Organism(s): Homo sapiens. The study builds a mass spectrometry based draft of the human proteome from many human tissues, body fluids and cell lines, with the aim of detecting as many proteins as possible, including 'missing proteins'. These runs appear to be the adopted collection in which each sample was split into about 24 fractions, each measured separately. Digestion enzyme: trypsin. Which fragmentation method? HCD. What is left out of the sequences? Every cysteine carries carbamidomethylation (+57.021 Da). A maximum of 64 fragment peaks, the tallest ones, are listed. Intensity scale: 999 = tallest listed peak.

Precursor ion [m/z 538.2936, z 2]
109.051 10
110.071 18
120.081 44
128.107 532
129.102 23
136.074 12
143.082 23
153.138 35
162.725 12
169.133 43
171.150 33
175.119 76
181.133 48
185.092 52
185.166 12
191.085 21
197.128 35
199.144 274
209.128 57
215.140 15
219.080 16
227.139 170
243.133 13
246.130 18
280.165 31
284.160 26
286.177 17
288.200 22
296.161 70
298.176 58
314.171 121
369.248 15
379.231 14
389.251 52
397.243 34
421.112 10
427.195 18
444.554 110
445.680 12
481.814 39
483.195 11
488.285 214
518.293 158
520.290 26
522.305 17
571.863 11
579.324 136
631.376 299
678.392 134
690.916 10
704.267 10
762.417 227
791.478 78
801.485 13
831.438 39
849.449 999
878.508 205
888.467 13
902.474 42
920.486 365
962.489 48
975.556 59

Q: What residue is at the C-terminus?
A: Residue: arginine (R).

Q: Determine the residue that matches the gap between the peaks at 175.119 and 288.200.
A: The residue mass of leucine or isoleucine (L/I) is 113.084, which matches the gap of 113.081.

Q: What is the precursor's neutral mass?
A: It is 1074.573 Da, since (m/z − 1.00728) × 2 gives that value.

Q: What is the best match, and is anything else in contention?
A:
- [+42.0106]-LASMLETLR (prob. 99%)

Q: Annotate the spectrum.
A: 128.107: a1 | 175.119: y1 | 191.085: int. SM-28 | 197.128: int. TL-18 | 199.144: a2 | 209.128: b2-18 | 215.140: int. TL | 219.080: int. SM | 227.139: b2 | 243.133: int. LE | 286.177: a3 | 288.200: y2 | 296.161: b3-18 | 314.171: b3 | 389.251: y3 | 518.293: y4 | 631.376: y5 | 762.417: y6 | 831.438: y7-18 | 849.449: y7 | 902.474: y8-18 | 920.486: y8

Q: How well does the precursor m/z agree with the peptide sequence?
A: Against the calculated m/z of 538.2944, the error is -1.6 ppm.

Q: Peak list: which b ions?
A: b2 and b3.

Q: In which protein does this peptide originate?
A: Caveolae-associated protein 3 (CAVIN3, Q969G5), residues 32 to 40.